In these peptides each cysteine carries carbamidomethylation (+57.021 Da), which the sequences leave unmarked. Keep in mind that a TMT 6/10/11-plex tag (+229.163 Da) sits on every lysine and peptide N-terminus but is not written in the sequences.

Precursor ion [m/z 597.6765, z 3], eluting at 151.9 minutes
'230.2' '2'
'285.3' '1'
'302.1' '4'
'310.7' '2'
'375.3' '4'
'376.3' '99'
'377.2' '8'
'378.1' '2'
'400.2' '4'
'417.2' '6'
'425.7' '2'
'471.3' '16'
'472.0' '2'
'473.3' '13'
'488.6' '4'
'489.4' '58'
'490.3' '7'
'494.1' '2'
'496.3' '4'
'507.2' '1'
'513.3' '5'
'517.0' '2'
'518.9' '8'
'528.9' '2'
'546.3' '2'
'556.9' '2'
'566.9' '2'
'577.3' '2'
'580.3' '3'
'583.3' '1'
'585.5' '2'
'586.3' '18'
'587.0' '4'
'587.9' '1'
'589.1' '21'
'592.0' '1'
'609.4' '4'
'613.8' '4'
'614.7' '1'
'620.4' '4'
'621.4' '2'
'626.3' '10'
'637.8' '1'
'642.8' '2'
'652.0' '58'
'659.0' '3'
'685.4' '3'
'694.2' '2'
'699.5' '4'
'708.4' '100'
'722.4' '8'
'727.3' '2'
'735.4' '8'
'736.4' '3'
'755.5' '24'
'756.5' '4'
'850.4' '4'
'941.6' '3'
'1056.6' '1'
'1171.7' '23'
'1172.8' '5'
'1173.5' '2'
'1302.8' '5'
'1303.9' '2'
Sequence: GIILEWDDMLK
Posterior probability: 0.99
Theoretical neutral mass: 1790.0054 Da
Error: +1.3 ppm
Matched intensity: 80%
Bond coverage: 9 of 10
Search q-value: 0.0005
Taxon: Paratrimastix pyriformis
Neutral mass: 1790.008 Da
Order not fixed by the main ion series: G1-I2
Fragment matches:
'230.2' '2' (?)
'285.3' '1' (?)
'302.1' '4' (?)
'310.7' '2' (?)
'375.3' '4' (?)
'376.3' '99' (y1)
'377.2' '8' (y1 isotope)
'378.1' '2' (?)
'400.2' '4' (b2)
'417.2' '6' (?)
'425.7' '2' (y5++)
'471.3' '16' (b6++ or y2-H2O)
'472.0' '2' (?)
'473.3' '13' (?)
'488.6' '4' (?)
'489.4' '58' (y2)
'490.3' '7' (y2 isotope)
'494.1' '2' (?)
'496.3' '4' (?)
'507.2' '1' (?)
'513.3' '5' (b3)
'517.0' '2' (?)
'518.9' '8' (y6++)
'528.9' '2' (b7++)
'546.3' '2' (?)
'556.9' '2' (?)
'566.9' '2' (?)
'577.3' '2' (?)
'580.3' '3' (?)
'583.3' '1' (?)
'585.5' '2' (?)
'586.3' '18' (b8++)
'587.0' '4' (?)
'587.9' '1' (?)
'589.1' '21' (?)
'592.0' '1' (?)
'609.4' '4' (?)
'613.8' '4' (?)
'614.7' '1' (?)
'620.4' '4' (y3)
'621.4' '2' (y3 isotope)
'626.3' '10' (b4)
'637.8' '1' (?)
'642.8' '2' (?)
'652.0' '58' (b9++)
'659.0' '3' (?)
'685.4' '3' (?)
'694.2' '2' (?)
'699.5' '4' (b10-H2O++)
'708.4' '100' (b10++)
'722.4' '8' (?)
'727.3' '2' (?)
'735.4' '8' (y4)
'736.4' '3' (y4 isotope)
'755.5' '24' (b5)
'756.5' '4' (b5 isotope)
'850.4' '4' (y5)
'941.6' '3' (b6)
'1056.6' '1' (b7)
'1171.7' '23' (b8)
'1172.8' '5' (b8 isotope)
'1173.5' '2' (?)
'1302.8' '5' (b9)
'1303.9' '2' (b9 isotope)

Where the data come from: Derived from Paratrimastix pyriformis. Experimental condition: material: cells; tmt channels: differential centrifugation subcellular fractions (LOPIT). The digesting enzyme was trypsin. Instrument: Orbitrap Fusion, CID. Fragment tolerance: 0.5 m/z.